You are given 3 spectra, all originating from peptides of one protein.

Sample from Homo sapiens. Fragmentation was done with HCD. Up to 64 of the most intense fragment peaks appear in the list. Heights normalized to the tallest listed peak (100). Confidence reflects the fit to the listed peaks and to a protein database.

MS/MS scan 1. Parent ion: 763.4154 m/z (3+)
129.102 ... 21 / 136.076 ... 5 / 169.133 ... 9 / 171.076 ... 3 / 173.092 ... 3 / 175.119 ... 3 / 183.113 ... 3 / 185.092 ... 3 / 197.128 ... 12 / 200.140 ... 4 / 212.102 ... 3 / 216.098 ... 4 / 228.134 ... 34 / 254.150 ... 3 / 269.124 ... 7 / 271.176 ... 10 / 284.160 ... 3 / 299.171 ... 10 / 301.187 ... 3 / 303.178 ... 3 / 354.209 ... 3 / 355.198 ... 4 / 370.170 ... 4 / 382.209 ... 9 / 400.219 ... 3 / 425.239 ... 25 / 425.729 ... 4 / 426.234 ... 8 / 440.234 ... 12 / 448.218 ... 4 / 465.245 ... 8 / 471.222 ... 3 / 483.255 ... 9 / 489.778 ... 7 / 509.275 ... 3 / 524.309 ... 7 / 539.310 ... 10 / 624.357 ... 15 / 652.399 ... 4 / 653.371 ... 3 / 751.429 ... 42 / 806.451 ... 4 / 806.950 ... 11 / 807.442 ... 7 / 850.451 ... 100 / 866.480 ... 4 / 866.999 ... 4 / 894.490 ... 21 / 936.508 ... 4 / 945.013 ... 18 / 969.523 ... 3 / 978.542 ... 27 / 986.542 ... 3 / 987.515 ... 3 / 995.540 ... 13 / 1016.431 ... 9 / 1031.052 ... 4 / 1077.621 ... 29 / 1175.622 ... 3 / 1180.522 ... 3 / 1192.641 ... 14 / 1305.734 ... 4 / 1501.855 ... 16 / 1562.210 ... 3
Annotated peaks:
ion	m/z
y1	175.119
y2	303.178
y3	440.234
y5	624.357
y7	850.451
y7^2	425.729
y8	978.542
y8^2	489.778
y9	1077.621
y9^2	539.310
y10	1192.641
y11	1305.734
y11^2	653.371
y13	1501.855
y13^2	751.429
y16^2	894.490
y17^2	945.013
y18^2	995.540
y19^2	1031.052
b3	228.134
b4	299.171
b5	400.219
y10-17	1175.622
y14-18^2	806.451
y14-17^2	806.950
y17-17^2	936.508
y18-18^2	986.542
b5-18	382.209
b6-18	483.255
a3	200.140
a4	271.176
internal PV-28	169.133
internal AT	173.092
internal PV	197.128
internal KPE	355.198
internal PVLD	425.239
internal TQPV	426.234
internal PVLDV	524.309
internal PVLDVK	652.399
Suggested sequence: GGLATTGTQPVLDVKPEAIHQR
How sure: 0.99
Other candidates: none found

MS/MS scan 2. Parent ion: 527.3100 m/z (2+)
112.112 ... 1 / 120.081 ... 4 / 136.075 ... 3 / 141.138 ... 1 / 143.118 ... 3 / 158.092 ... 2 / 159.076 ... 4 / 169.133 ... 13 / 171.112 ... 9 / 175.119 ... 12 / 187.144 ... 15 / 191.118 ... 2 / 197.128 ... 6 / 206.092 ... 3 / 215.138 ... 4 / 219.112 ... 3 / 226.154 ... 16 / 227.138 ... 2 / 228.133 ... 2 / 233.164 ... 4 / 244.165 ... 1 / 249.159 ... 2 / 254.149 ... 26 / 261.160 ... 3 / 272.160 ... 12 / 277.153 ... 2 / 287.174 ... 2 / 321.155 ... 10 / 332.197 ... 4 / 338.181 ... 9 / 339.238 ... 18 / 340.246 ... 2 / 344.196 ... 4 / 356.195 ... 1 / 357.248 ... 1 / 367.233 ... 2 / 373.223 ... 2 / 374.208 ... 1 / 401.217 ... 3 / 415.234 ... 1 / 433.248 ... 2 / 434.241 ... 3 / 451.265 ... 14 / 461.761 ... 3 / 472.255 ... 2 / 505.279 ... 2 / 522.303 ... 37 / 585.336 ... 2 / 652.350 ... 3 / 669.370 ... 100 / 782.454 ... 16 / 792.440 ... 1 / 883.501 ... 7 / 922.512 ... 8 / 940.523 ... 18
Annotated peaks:
ion	m/z
y1	175.119
y2	338.181
y3	451.265
y4	522.303
y5	669.370
y6	782.454
y7	883.501
y8	940.523
b2	171.112
b3	272.160
y1-17	158.092
y2-17	321.155
y3-17	434.241
y4-17	505.279
y5-17	652.350
y7-18^2	433.248
y8-18	922.512
y8-18^2	461.761
b3-18	254.149
b4-18	367.233
b6-18	585.336
a2	143.118
a3	244.165
internal GT	159.076
internal TI-28	187.144
internal FA-28	191.118
internal TI-18	197.128
internal TI	215.138
internal FA	219.112
internal IF-28	233.164
internal IY-28	249.159
internal IF	261.160
internal IY	277.153
internal IFA	332.197
imm. F	120.081
imm. Y	136.075
Suggested sequence: IGTIFAIYR
How sure: 0.99
Other candidates: none found

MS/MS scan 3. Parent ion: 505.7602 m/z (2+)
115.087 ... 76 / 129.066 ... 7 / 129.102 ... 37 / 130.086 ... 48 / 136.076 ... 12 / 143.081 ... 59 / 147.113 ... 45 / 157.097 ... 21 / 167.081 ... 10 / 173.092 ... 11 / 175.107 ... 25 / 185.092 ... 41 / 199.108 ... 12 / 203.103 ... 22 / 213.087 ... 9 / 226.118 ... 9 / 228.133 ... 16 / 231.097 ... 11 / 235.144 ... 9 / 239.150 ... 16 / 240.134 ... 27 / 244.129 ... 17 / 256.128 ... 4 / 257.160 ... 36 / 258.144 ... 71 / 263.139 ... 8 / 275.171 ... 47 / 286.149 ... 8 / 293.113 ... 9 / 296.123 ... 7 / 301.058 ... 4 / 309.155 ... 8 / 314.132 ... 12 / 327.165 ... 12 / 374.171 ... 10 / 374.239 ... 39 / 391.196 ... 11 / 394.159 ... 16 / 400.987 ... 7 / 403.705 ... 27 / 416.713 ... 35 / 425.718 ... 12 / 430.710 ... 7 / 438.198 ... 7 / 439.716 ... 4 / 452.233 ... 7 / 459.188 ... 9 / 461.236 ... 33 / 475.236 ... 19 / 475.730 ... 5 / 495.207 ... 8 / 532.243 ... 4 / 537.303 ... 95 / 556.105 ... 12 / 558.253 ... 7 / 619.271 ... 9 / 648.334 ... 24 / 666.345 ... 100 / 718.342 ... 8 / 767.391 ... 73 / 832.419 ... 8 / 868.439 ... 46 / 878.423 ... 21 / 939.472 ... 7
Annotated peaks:
ion	m/z
y1	147.113
y2	275.171
y3	374.239
y4	537.303
y5	666.345
y6	767.391
y7	868.439
y8	939.472
b2	143.081
b3	244.129
y1-18	129.102
y1-17	130.086
y2-18	257.160
y2-17	258.144
y5-18	648.334
y7-18^2	425.718
y8-18^2	461.236
b3-18	226.118
b4-18	327.165
b6-18	619.271
b7-18	718.342
a2	115.087
internal AT	173.092
internal TT-28	175.107
internal TT-18	185.092
internal TT	203.103
internal TE-18	213.087
internal VQ	228.133
internal TE	231.097
internal YV-28	235.144
internal YV	263.139
internal EY	293.113
internal YVQ	391.196
internal TEY	394.159
internal TTEY	495.207
imm. Y	136.076
Suggested sequence: AATTEYVQK
How sure: 0.99
Other candidates: none found

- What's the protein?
  Fructose-1,6-bisphosphatase isozyme 2 (FBP2, O00757).

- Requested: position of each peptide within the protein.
  IGTIFAIYR (133-141), AATTEYVQK (222-230), GGLATTGTQPVLDVKPEAIHQR (293-314).

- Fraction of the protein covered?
  40 of 339 residues (12%).